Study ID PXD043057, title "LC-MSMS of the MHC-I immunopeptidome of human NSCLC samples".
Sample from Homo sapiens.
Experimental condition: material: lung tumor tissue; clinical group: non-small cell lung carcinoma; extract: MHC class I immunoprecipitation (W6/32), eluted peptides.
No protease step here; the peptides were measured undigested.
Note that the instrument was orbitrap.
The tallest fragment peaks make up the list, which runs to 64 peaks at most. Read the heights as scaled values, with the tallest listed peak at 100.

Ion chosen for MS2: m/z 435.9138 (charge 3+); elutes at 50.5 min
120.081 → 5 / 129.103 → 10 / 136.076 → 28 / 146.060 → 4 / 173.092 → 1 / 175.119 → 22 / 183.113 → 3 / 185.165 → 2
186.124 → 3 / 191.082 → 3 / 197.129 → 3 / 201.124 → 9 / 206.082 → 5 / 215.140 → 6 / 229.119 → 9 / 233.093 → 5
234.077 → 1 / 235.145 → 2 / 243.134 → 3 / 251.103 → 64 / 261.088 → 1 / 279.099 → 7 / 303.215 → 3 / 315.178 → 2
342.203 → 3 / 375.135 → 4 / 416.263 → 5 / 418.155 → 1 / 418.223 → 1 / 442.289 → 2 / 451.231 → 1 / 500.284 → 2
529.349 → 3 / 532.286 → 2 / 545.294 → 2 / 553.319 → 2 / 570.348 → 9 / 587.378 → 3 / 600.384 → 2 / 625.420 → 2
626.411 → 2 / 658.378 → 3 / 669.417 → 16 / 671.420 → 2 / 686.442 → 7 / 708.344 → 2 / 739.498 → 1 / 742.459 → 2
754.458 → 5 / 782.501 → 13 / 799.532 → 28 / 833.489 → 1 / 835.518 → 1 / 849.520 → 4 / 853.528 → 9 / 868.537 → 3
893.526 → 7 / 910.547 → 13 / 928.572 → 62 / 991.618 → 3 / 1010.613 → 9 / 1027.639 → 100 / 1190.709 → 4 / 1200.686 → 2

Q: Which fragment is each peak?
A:
m/z 136.076: immonium Y
m/z 175.119: y1
m/z 201.124: VE-28 internal
m/z 215.140: EL-28 internal
m/z 229.119: VE internal
m/z 243.134: EL internal
m/z 251.103: a2
m/z 261.088: b2-18
m/z 279.099: b2
m/z 303.215: y2
m/z 342.203: VEL internal
m/z 442.289: y3-17
m/z 570.348: y4-17
m/z 587.378: y4
m/z 669.417: y5-17
m/z 686.442: y5
m/z 782.501: y6-17
m/z 799.532: y6
m/z 928.572: y7
m/z 1010.613: y8-17
m/z 1027.639: y8
m/z 1190.709: y9

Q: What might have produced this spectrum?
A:
1. DYVELVQRKR (firm, 99%)

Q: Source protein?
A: Multifunctional procollagen lysine hydroxylase and glycosyltransferase LH3 (PLOD3, O60568), residues 443 to 452.

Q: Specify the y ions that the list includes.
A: y1, y2, y4, y5, y6, y7, y8 and y9.